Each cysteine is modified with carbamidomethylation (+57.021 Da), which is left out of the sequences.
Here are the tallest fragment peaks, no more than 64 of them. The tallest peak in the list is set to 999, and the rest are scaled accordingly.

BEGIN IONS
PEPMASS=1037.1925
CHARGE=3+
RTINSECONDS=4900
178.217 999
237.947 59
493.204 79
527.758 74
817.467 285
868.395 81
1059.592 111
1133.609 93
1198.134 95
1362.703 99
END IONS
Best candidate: EAAENSLVAYK[+114.0429]AASDIAMTELPPTHPIR
Chance of being right: 0.60
Identified fragments: 817.467 = y7; 1059.592 = y9; 1362.703 = y12; 1198.134 = y21++; 868.395 = b9-NH3

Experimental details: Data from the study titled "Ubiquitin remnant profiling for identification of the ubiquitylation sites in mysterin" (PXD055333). Taxon: Homo sapiens. The sample: strain: HEK293T; material: cells; genotype: mysterin RZ finger mutant (H4509A) overexpression; extract: K-ε-GG ubiquitin remnant peptide enrichment. Protein digestion was performed with trypsin. Instrument and fragmentation method: Orbitrap Fusion Lumos, HCD.